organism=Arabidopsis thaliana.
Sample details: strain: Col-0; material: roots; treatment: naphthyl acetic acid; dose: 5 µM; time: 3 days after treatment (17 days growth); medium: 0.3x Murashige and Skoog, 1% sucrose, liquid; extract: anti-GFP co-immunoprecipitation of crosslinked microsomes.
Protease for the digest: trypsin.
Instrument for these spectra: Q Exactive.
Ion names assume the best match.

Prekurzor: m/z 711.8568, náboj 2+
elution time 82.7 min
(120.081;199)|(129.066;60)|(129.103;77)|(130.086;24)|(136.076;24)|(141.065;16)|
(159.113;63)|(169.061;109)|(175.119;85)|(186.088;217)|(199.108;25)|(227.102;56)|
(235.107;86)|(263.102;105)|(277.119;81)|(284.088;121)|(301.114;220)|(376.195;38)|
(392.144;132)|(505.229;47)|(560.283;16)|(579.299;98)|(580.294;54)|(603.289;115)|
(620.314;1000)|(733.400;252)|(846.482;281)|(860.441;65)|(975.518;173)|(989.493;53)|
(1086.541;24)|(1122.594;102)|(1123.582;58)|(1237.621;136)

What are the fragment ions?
{"175.119": "y1 +R", "376.195": "y4 +GSG", "620.314": "y6 +PF", "733.400": "y7 +L", "846.482": "y8 +L", "975.518": "y9 +E", "1122.594": "y10 +F", "1237.621": "y11 +D", "186.088": "b2 +GQ", "301.114": "b3 +D", "603.289": "y6-17", "169.061": "b2-17", "284.088": "b3-17", "235.107": "int. DF-28", "263.102": "int. DF", "277.119": "int. FE", "392.144": "int. DFE", "505.229": "int. DFEL", "120.081": "imm F"}

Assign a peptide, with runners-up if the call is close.
GQDFELLPFGSGR (confident)

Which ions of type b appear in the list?
b2 and b3.